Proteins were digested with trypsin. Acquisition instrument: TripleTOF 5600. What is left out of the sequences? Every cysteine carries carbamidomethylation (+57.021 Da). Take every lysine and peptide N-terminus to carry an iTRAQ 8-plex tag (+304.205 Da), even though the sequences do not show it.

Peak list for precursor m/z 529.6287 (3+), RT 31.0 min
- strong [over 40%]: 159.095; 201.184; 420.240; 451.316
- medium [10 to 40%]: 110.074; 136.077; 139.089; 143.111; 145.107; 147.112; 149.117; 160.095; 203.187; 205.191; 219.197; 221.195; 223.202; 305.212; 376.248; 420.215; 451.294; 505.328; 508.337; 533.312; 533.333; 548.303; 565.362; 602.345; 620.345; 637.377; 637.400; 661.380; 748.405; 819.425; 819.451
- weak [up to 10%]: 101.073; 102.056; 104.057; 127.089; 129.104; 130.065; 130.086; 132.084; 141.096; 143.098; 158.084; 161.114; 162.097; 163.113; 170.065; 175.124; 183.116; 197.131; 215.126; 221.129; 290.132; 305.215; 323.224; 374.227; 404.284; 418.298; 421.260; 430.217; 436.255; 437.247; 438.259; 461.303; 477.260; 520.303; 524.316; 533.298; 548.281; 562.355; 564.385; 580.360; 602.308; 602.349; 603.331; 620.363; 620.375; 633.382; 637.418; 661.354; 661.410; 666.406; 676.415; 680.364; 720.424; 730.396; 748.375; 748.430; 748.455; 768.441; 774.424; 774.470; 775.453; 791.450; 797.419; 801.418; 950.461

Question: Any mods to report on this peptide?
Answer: None.

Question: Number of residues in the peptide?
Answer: Residue count: 8.

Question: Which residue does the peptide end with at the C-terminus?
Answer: That is lysine (K).

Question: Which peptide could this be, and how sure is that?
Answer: DLSQAMWK
Confidence: 99%

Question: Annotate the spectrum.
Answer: b1 = 420.24, y1 = 451.32, imm(W) = 159.10, b4 = 748.41, b3-H2O = 602.35, tag ion = 305.21, b5 = 819.45, y2 = 637.40, a2 = 505.33, b2 = 533.33, b3 = 620.36, b4-H2O = 730.40, y2-NH3 = 620.38, y3 = 768.44, a4 = 720.42, imm(Q) = 101.07

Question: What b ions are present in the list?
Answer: b1, b2, b3, b4 and b5.

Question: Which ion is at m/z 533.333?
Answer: Assignment for m/z 533.333: b2, i.e. the first 2 residues (DL), charge 1+.

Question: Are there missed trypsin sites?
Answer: Missed cleavages: none.